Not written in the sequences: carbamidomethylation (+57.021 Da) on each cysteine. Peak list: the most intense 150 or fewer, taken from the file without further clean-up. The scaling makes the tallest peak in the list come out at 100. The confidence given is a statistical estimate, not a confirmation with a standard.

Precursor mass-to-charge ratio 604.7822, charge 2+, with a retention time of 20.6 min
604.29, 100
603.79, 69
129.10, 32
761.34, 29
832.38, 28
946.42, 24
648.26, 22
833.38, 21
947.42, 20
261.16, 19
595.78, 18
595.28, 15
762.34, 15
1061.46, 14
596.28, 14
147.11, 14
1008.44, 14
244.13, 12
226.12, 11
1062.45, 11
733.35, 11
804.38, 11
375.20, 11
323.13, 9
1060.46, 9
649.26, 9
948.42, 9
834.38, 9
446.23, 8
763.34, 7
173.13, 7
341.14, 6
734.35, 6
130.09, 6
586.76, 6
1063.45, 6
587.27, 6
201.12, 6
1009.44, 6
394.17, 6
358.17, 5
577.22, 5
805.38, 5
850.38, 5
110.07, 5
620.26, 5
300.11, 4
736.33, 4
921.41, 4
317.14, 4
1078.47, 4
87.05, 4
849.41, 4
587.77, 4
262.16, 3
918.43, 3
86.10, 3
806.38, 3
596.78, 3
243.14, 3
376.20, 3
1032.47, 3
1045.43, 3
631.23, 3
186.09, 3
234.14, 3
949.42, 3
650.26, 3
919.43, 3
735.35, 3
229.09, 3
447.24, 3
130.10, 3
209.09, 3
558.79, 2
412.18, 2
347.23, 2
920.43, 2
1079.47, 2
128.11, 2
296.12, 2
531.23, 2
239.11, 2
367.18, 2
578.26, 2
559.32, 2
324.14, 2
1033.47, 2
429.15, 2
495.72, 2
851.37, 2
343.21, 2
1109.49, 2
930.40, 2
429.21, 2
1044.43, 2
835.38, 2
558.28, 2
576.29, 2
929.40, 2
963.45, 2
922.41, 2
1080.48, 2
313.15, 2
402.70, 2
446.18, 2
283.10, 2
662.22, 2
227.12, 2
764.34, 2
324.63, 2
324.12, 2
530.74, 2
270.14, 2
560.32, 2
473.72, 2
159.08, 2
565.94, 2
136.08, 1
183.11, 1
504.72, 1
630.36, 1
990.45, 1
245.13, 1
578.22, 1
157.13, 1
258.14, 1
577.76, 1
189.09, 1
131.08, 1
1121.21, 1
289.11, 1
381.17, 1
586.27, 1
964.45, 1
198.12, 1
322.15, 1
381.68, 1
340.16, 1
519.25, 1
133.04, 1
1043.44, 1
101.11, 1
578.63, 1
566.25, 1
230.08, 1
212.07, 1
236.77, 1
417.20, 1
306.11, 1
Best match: VTSANCNDLSK
Match confidence: 99%
PTMs: only the fixed ones
Intensity explained: 18%
Cleavages seen: 8 of 10
Measured neutral mass: 1207.550 Da
Matched peaks:
86.10 → imm(L/I)
87.05 → imm(N)
101.11 → imm(K)
129.10 → y1-H2O
130.09 → y1-NH3
130.10 → y1-H2O M+1
133.04 → imm(C(cam))
147.11 → y1
173.13 → a2
183.11 → b2-H2O
201.12 → b2
234.14 → y2
270.14 → b3-H2O
347.23 → y3
495.72 → y9-H2O 2+
504.72 → y9 2+
558.28 → y5-H2O
576.29 → y5
595.78 → p-H2O 2+
596.28 → p-H2O 2+ M+1
596.78 → p-H2O 2+ M+2
736.33 → y6
921.41 → y8
922.41 → y8 M+1
1008.44 → y9
1009.44 → y9 M+1
1044.43 → b10-H2O
1045.43 → b10-NH3
1109.49 → y10
Further peaks fit a co-eluting peptide: CREMALANNK (2+, m/z 603.79): y2 261.16, b2 317.14, y3 375.20, b3 446.18, y4 446.23, y5 559.32, b4 577.22, y6 630.36, b5 648.26, b6 761.34, b7 832.38, b8 946.42, b9 1060.46

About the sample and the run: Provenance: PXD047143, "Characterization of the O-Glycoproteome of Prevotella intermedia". Organism of origin: Prevotella intermedia ATCC 25611 = DSM 20706. The digest was prepared with trypsin. The instrument in this experiment was Orbitrap Fusion Lumos.